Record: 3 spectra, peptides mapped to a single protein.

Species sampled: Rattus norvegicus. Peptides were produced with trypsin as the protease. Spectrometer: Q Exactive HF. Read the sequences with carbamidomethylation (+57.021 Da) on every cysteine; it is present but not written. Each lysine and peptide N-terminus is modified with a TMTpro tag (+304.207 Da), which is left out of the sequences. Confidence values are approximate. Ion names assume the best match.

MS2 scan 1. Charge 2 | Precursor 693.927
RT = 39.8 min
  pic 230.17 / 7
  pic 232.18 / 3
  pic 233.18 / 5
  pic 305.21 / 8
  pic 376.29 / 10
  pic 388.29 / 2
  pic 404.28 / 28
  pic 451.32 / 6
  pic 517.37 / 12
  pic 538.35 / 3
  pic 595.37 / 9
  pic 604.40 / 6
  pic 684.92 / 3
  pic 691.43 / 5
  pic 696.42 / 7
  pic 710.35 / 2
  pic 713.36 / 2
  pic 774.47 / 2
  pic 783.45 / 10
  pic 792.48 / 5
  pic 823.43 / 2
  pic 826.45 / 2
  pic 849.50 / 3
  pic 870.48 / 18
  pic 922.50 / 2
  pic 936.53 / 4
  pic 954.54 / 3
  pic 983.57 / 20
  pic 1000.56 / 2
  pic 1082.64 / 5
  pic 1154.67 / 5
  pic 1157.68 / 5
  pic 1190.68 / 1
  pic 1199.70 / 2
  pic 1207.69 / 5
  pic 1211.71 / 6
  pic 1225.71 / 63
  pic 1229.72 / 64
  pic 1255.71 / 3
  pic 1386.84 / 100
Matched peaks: 451.32 y1, 538.35 y2, 595.37 y3, 696.42 y4, 783.45 y5, 870.48 y6, 983.57 y7, 404.28 b1, 517.37 b2, 604.40 b3, 691.43 b4, 792.48 b5, 849.50 b6, 936.53 b7, 774.47 b5-H2O, 376.29 a1, 684.92 prec-H2O^2+, 1386.84 prec, 305.21 tag ion
ID: VISSTGSK
Probability: 99%

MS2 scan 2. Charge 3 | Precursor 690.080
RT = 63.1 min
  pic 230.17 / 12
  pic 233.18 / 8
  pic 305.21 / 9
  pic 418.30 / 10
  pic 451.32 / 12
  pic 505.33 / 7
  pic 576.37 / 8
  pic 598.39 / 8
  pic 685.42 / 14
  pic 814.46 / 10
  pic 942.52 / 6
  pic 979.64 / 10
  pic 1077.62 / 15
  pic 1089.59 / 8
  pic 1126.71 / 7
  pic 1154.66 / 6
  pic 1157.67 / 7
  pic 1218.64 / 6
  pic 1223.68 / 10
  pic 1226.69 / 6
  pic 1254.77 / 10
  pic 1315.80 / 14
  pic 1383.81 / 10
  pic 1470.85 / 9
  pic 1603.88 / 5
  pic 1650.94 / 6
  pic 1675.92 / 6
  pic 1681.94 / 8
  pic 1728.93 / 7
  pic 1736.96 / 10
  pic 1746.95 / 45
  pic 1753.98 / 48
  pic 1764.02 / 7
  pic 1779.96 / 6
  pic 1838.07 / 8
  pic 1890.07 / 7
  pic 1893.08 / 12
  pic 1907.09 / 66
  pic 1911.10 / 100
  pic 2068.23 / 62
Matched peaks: 451.32 y1, 598.39 y2, 685.42 y3, 814.46 y4, 942.52 y5, 1089.59 y6, 1218.64 y7, 1650.94 y8, 418.30 b1, 979.64 b3, 1126.71 b4, 1254.77 b5, 1383.81 b6, 1470.85 b7, 2068.23 prec, 305.21 tag ion
ID: LKEFQESFK
Probability: 99%

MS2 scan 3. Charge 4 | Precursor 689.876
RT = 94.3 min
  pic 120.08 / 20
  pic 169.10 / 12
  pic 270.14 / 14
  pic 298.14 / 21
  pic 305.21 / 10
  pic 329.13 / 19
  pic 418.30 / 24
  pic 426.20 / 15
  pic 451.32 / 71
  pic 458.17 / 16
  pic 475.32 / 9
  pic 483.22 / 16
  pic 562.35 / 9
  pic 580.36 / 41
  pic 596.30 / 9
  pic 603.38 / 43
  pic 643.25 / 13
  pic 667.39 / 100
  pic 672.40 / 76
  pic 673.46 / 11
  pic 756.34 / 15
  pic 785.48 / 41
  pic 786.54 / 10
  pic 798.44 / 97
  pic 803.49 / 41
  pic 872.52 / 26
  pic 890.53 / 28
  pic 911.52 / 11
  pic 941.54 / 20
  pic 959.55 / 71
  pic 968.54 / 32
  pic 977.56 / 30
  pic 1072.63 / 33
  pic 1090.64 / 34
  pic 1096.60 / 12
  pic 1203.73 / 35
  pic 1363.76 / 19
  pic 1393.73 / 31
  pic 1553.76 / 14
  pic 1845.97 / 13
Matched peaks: 451.32 y1, 580.36 y2, 667.39 y3, 798.44 y4, 911.52 y5, 968.54 y6, 1096.60 y7, 1393.73 y10, 1553.76 y11, 418.30 b1, 475.32 b2, 603.38 b3, 803.49 b5, 890.53 b6, 977.56 b7, 1090.64 b8, 1203.73 b9, 1363.76 b10, 1845.97 b15, 562.35 y2-H2O, 672.40 b4-H2O, 785.48 b5-H2O, 872.52 b6-H2O, 959.55 b7-H2O, 1072.63 b8-H2O, 169.10 PA internal, 298.14 PAE internal, 329.13 CPA internal, 426.20 PAEQ internal, 458.17 CPAE internal, 483.22 PAEQG internal, 596.30 PAEQGI internal, 305.21 tag ion
ID: IGQSLSSLICPAEQGIMSEK
Probability: 99%

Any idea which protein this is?
Microtubule-actin cross-linking factor 1 (Macf1, D3ZHV2).